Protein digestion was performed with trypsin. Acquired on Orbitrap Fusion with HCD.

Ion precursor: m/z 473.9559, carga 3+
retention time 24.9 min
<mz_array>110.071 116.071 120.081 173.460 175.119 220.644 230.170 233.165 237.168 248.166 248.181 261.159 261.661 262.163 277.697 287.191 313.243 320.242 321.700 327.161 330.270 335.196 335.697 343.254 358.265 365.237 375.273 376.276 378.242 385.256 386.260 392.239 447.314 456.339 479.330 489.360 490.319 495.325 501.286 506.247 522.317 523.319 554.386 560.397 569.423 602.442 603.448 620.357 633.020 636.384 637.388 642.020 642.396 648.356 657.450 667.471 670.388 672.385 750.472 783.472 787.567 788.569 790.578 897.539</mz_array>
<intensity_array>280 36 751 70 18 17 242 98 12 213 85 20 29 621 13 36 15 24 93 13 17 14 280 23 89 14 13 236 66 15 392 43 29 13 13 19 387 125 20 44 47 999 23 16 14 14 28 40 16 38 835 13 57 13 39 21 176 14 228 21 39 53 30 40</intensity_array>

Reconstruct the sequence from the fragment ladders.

The precursor sits at m/z 473.9559 with charge 3+, so the neutral mass is 1418.846 Da.

y series (read from the C-terminus; start 19.018, water plus a proton):
y1 376.276: +357.258 = K(+229.16)
y2 490.319: +114.043 = N
y3 637.388: +147.069 = F
y4 750.472: +113.084 = L/I
y5 897.539: +147.067 = F
From the final y ion to the whole peptide (MH+): 522.31 = a gap that fits H + R, after taking off the terminal +229.16 (order open)

Stepping through the b ions from the N-terminus, beginning from a proton (1.007):
b1 287.191: +286.184 = G with the terminal +229.16
b2 386.260: +99.069 = V
b3 523.319: +137.059 = H
b4 670.388: +147.069 = F
b5 783.472: +113.084 = L/I
Last b ion to whole peptide (MH+, less water): 618.37 = an unassigned stretch

The matching peptide is [TMT6plex]-GVHFIFNK[TMT6plex]; 1418.844 Da is its calculated mass. The steps do not tell L from I, so the letters chosen there are not shown by the ladders.

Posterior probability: 99%
Matched peaks: b3 523.319, y3 637.388, imm(F) 120.081, b3++ 262.163, b2 386.260, y2 490.319, imm(H) 110.071, b4++ 335.697, intact tag 230.170, y1 376.276, y4 750.472, b4 670.388, a3 495.325, int. FI-CO 233.165, a2 358.265, a4 642.396, b5++ 392.239, y5 897.539, y3-NH3 620.357, b1 287.191, b5 783.472, int. FI 261.159